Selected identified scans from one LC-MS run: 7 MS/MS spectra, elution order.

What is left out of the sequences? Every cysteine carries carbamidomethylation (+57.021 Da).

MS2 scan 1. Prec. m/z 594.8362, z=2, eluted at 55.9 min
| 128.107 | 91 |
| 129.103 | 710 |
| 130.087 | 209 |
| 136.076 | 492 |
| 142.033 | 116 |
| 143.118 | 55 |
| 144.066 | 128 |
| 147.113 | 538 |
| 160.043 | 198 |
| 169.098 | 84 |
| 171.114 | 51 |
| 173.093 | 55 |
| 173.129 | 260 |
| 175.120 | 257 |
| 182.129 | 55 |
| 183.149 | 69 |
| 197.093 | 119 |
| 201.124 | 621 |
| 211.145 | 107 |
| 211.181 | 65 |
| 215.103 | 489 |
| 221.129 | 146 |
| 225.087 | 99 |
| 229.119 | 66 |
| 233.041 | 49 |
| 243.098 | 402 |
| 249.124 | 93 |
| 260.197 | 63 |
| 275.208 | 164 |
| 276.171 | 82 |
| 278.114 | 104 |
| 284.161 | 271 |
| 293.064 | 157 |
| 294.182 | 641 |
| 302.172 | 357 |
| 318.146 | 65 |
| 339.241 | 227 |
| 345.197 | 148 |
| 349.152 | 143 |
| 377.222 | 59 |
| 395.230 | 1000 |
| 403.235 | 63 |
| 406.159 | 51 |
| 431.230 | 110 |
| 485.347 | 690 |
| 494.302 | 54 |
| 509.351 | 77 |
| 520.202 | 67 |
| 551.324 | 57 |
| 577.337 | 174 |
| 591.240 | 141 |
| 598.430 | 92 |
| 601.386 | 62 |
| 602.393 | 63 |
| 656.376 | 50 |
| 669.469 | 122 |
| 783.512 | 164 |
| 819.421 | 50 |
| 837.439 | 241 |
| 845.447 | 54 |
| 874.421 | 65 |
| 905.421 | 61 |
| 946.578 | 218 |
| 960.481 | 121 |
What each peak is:
129.10 y1-H2O
130.09 y1-NH3
136.08 imm(Y)
147.11 y1
215.10 a2
225.09 b2-H2O
243.10 b2
275.21 y2
339.24 int. PLK
349.15 int. YNA
406.16 b3
485.35 y4
520.20 b4
591.24 b5
598.43 y5
669.47 y6
783.51 y7
946.58 y8
Candidate: [Acetyl]-AEYNAIPLKK
Certainty: high
Other contenders: -

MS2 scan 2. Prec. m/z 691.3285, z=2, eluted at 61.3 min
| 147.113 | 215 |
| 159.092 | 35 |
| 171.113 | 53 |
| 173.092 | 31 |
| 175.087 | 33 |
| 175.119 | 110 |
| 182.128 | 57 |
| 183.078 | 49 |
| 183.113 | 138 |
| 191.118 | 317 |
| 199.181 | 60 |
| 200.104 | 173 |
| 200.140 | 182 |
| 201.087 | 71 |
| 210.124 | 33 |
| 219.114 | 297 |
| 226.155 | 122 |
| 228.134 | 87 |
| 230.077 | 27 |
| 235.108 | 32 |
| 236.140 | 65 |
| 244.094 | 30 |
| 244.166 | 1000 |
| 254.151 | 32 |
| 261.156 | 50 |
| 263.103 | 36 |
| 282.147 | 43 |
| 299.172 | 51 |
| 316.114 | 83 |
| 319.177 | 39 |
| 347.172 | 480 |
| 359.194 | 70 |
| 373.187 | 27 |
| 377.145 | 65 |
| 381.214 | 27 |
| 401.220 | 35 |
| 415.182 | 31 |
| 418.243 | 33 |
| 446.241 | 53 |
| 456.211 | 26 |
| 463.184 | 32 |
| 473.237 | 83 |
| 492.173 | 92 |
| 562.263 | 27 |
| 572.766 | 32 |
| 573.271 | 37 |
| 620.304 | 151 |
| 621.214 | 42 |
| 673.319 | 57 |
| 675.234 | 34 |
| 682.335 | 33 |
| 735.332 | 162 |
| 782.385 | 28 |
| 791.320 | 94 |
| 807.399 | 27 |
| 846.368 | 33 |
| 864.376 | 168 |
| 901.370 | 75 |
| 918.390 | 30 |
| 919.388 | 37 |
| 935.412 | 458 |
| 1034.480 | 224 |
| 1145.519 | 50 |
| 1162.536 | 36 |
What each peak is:
147.11 y1
171.11 int. VA
173.09 int. AE-CO
183.08 int. AE-H2O
191.12 a2
200.10 int. AQ
200.14 int. QV-CO
201.09 int. AE
219.11 b2
226.16 y2-H2O
228.13 int. QV
230.08 int. ND
235.11 int. DF-CO
244.17 y2
263.10 int. DF
299.17 int. AQV
316.11 int. AED
319.18 a3
347.17 b3
359.19 y3
377.15 int. DFN
415.18 int. VAED
418.24 a4
446.24 b4
456.21 y4-NH3
463.18 int. AEDF
473.24 y4
492.17 int. DFND
572.77 y10-H2O++
573.27 y10-H2O++ iso1
620.30 y5
735.33 y6
846.37 y7-H2O
864.38 y7
918.39 y8-NH3
919.39 y8-NH3 iso1
935.41 y8
1034.48 y9
1145.52 y10-NH3
1162.54 y10
Candidate: FAQVAEDFNDPK via the M+1 peak
Certainty: very high
Other contenders: -

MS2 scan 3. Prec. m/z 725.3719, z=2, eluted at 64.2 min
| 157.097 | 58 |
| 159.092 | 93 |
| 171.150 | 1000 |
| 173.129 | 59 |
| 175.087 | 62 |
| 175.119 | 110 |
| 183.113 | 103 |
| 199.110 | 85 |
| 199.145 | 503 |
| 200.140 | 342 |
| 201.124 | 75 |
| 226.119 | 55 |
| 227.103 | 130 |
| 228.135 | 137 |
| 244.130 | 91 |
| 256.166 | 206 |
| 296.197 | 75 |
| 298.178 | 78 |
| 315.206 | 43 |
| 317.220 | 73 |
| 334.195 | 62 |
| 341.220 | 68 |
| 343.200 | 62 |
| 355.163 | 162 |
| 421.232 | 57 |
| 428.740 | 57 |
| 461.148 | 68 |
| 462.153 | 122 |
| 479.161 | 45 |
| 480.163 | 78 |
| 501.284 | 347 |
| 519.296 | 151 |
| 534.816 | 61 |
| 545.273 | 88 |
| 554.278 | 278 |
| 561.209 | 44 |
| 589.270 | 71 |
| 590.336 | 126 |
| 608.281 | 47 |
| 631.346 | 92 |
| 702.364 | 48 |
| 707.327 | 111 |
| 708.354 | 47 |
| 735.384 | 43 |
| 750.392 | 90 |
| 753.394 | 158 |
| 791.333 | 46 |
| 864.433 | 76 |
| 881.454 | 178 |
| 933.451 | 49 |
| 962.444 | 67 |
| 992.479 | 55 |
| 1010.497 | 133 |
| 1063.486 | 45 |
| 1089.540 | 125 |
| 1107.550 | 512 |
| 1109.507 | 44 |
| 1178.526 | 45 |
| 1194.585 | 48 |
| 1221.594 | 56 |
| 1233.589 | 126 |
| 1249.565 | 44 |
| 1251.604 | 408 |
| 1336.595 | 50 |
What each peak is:
157.10 int. VG
159.09 imm(W)
171.15 a2
199.11 int. PE-CO
199.15 b2
226.12 int. VGS-H2O
227.10 int. PE
244.13 int. VGS
256.17 b3
315.21 a4
317.22 y3
343.20 b4
355.16 int. PEQ
501.28 y4-H2O
519.30 y4
545.27 y9-H2O++
554.28 y9++
590.34 y5
753.39 y6
791.33 int. PEQYAW[Oxidation]
864.43 y7-NH3
881.45 y7
992.48 y8-H2O
1010.50 y8
1089.54 y9-H2O
1107.55 y9
1194.59 y10
1233.59 y11-H2O
1251.60 y11
Candidate: VVGSPEQYAW[Oxidation]GIK
Certainty: high
Other contenders: -

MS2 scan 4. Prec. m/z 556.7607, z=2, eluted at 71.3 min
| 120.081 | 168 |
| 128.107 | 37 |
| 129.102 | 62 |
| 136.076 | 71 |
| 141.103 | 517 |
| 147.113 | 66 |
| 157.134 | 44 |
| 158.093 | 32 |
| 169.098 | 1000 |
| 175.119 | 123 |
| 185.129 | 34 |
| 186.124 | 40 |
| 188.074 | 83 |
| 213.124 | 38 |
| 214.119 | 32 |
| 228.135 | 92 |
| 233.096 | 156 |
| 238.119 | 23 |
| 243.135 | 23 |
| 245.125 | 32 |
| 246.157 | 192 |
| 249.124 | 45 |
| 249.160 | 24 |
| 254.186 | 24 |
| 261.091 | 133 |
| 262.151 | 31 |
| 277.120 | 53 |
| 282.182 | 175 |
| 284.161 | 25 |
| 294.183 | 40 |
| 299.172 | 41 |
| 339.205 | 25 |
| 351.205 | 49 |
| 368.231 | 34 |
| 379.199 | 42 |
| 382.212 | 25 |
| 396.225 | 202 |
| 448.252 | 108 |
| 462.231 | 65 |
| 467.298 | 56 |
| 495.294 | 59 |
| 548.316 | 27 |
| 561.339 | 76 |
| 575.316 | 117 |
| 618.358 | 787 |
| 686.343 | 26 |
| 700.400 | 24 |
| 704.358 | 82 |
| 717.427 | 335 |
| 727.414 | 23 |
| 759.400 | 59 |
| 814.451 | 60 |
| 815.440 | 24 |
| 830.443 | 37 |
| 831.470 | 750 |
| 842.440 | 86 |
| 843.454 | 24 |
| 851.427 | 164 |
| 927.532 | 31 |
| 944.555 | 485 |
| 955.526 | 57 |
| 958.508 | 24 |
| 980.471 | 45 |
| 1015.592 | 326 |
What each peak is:
120.08 imm(F)
158.09 y1-NH3
175.12 y1
233.10 a2
246.16 y2
261.09 b2
462.23 y4
575.32 y5
686.34 y6-H2O
704.36 y6
851.43 y7
980.47 y8
Candidate: MEFEITDAR via the M+1 peak
Certainty: very high
Other contenders: -

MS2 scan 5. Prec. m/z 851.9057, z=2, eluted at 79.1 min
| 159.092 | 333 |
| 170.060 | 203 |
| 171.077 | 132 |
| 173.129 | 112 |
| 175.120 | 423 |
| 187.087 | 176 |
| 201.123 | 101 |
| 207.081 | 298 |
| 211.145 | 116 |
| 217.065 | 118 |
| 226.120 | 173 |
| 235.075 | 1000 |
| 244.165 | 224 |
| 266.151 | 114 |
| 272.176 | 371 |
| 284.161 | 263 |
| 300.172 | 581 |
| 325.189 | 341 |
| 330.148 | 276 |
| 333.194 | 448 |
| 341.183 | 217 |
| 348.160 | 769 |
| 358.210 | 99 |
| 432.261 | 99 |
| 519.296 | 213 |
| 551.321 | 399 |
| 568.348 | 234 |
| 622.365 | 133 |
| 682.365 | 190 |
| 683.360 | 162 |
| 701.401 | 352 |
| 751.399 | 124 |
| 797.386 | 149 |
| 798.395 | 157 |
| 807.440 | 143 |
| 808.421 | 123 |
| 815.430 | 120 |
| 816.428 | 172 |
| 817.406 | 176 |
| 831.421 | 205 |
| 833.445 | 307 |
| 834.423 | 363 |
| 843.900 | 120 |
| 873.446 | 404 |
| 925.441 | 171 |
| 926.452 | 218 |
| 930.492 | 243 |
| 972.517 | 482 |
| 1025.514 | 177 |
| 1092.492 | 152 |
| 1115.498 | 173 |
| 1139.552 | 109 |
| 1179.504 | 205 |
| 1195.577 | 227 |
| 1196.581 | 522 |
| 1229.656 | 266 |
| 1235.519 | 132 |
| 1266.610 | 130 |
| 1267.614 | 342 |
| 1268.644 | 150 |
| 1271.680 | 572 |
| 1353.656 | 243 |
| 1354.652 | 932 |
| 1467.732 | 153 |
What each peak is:
159.09 imm(W)
171.08 b2-CH4SO
207.08 a2
217.07 b2-H2O
235.08 b2
284.16 b3-CH4SO
330.15 b3-H2O
333.19 y2
348.16 b3
432.26 y3
519.30 y4
682.37 y5
797.39 y6
798.40 y6 iso1
925.44 y7
926.45 y7 iso1
1195.58 y10
1196.58 y10 iso1
1266.61 y11
1267.61 y11 iso1
1353.66 y12
1354.65 y12 iso1
Candidate: M[Oxidation]SISAGNVQDYSVWK via the M+2 peak
Certainty: high
Other contenders: -

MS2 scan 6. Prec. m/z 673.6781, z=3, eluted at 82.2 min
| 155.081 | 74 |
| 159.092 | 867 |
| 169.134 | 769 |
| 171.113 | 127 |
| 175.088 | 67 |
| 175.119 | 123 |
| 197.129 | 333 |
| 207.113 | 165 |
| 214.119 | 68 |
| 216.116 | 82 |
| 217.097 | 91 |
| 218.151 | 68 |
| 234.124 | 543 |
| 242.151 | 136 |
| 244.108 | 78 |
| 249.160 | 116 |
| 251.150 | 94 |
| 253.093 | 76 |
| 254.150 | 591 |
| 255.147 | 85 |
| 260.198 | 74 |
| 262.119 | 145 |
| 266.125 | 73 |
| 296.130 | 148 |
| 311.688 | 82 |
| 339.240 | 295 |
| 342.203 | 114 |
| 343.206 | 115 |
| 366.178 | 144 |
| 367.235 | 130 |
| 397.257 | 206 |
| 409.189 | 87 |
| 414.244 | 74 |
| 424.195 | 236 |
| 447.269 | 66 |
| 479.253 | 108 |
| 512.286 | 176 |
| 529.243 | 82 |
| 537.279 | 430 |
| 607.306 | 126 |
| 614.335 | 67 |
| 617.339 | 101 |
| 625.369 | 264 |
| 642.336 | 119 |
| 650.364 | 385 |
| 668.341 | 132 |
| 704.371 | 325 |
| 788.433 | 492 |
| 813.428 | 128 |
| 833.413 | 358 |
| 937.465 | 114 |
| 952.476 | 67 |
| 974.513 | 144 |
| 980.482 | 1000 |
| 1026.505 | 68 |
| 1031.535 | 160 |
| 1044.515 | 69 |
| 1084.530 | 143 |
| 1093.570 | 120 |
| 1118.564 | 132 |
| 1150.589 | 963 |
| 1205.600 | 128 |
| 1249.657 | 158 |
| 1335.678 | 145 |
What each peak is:
159.09 imm(W)
260.20 y2
366.18 int. LDH
397.26 y3
424.20 b4
512.29 y4
529.24 int. YLDH
537.28 b5
625.37 y5
650.36 b6
788.43 y6
813.43 b7
974.51 y7
1026.51 b10-H2O
1031.54 y8
1044.52 b10
1118.56 y9
1205.60 y10
Candidate: ASHQLIYSSGWYLDHLK via the M+1 peak
Certainty: very high
Other contenders: -

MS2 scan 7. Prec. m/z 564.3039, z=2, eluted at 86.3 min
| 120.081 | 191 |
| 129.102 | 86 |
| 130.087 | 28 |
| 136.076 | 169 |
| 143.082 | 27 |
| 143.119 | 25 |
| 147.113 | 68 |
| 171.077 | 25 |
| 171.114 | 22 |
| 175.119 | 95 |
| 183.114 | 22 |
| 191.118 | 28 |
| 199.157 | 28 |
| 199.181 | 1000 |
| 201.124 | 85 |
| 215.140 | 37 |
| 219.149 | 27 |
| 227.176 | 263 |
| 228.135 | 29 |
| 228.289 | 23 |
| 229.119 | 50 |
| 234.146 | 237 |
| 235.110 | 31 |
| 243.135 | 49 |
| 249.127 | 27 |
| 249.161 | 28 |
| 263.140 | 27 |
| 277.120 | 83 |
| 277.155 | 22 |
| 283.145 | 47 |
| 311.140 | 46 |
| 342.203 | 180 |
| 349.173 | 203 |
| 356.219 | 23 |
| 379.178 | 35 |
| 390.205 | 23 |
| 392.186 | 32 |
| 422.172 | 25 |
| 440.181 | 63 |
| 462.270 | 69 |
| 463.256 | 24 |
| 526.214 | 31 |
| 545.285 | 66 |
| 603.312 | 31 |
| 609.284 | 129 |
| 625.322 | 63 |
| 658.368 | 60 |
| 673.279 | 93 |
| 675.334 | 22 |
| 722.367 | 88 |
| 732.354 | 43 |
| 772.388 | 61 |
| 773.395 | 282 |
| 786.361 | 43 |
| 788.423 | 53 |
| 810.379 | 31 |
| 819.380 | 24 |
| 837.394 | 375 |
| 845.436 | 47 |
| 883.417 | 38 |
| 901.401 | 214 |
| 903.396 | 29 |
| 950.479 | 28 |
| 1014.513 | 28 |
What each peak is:
120.08 imm(F)
129.10 y1-H2O
130.09 y1-NH3
136.08 imm(Y)
147.11 y1
199.18 a2
201.12 int. IN[Deamidated]-CO
215.14 int. IE-CO
227.18 b2
229.12 int. IN[Deamidated]
234.15 y2
243.14 int. IE
249.16 int. YI-CO
277.12 int. EF
277.16 int. YI
283.15 int. FY-CO
311.14 int. FY
349.17 y3
356.22 b3
390.21 int. IEF
392.19 int. YIN[Deamidated]
422.17 int. EFY-H2O
440.18 int. EFY
625.32 y5
772.39 y6
883.42 y7-H2O
1014.51 y8
Candidate: IIEFYIN[Deamidated]SK
Certainty: very high
Other contenders: -

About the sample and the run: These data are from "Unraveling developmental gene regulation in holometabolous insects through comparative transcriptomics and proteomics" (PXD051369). Material from Bombyx mori was analysed. Conditions of this sample: material: whole animal; time: pupa, day 3 post-pupation; stage: pupa. Peptides were generated by digestion with trypsin. For these measurements the instrument was Orbitrap Exploris 480 and fragmentation was done by HCD.